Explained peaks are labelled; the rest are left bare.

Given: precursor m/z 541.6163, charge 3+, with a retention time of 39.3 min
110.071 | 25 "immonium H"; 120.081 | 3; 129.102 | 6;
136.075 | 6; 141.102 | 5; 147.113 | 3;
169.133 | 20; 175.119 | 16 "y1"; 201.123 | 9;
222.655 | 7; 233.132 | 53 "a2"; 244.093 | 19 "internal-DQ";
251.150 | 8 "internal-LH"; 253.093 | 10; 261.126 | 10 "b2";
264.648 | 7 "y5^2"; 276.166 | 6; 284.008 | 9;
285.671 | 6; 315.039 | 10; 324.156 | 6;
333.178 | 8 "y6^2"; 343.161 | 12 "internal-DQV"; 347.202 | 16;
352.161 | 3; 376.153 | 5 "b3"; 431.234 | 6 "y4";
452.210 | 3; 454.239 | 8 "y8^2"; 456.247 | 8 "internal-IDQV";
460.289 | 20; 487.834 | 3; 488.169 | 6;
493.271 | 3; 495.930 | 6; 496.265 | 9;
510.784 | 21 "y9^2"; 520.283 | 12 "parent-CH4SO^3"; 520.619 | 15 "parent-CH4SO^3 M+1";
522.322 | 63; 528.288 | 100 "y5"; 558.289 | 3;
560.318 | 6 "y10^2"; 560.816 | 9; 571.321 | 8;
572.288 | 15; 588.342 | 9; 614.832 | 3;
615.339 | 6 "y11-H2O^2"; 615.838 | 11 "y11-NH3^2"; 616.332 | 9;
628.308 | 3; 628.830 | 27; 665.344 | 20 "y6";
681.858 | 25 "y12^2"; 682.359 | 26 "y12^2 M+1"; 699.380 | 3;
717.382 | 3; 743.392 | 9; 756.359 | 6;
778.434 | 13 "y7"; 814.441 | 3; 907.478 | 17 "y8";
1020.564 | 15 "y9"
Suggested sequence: M[Oxidation]IDQVLELHPGAQR, very strong, 99%
Modified residues: oxidation on M1 | Elemental formula: C69H115N21O22S | Calculated monoisotopic mass: 1621.8246 Da | Bond coverage: 10 of 13 | Observed mass: 1621.827 Da | Order taken from the database: M1-I2, G11-Q13

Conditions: Organism of origin: Homo sapiens. Precursors were fragmented using HCD.